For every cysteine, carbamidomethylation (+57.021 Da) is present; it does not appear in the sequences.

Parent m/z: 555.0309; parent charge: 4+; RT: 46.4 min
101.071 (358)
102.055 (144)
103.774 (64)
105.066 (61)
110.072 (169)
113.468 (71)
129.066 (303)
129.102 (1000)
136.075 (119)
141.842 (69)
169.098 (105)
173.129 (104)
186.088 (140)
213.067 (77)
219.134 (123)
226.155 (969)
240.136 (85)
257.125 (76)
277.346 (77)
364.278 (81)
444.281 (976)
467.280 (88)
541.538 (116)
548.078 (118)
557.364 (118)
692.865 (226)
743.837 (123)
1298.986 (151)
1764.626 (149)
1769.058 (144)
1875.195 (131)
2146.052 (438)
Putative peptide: AGQSQGKEDKEAQESSLPKSL - fairly high, 90%
Matched intensity: 38%
Backbone bonds with an ion: 7 of 20
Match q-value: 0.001
Observed mass: 2216.094 Da
Residues the ladder does not order: S4-E14, P18-K19, S20-L21
Peaks accounted for:
101.07 → a2
102.06 → immonium E
129.07 → b2
219.13 → y2
257.13 → b3
444.28 → y4
557.36 → y5
743.84 → b14^2
2146.05 → y20

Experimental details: The specimen is from Mus musculus. No digest: the peptides were measured without adding a protease. For these measurements the instrument was Q Exactive.